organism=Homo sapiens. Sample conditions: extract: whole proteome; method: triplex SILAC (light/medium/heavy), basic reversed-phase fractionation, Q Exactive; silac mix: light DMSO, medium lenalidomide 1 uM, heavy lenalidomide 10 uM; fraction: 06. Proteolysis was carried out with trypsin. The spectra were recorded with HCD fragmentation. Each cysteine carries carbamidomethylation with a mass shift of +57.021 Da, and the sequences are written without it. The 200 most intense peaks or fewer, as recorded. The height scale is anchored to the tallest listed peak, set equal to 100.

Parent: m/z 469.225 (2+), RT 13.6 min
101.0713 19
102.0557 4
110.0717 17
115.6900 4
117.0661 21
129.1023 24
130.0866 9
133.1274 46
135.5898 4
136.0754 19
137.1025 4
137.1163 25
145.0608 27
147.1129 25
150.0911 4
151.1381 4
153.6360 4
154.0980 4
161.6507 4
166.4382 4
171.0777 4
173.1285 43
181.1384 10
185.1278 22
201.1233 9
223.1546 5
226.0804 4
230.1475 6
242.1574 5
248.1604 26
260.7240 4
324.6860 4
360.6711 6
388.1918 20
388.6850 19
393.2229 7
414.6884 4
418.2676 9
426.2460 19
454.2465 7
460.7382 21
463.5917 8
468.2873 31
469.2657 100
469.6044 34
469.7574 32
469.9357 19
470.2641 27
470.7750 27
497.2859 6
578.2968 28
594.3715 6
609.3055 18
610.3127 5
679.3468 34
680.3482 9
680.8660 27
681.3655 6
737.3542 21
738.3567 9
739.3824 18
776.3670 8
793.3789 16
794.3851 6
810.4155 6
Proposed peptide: GSNTCGITK
Certainty: 0.99
Mods: only the fixed ones | Chemical formula: C36H64N12O15S | Calculated mass: 936.4335 Da | Bonds covered: 6 of 8 | Taxon: Homo sapiens | Order not fixed by the main ion series: G1-S2, G6-I7
Fragment ions: 117.0661 (a2); 129.1023 (y1-H2O); 130.0866 (y1-NH3); 145.0608 (b2); 147.1129 (y1); 201.1233 (y4-NH3++); 230.1475 (y2-H2O); 248.1604 (y2); 388.1918 (y7-H2O++); 388.6850 (y7-NH3++); 418.2676 (y4); 578.2968 (y5); 679.3468 (y6); 680.3482 (y6 iso1); 776.3670 (y7-NH3)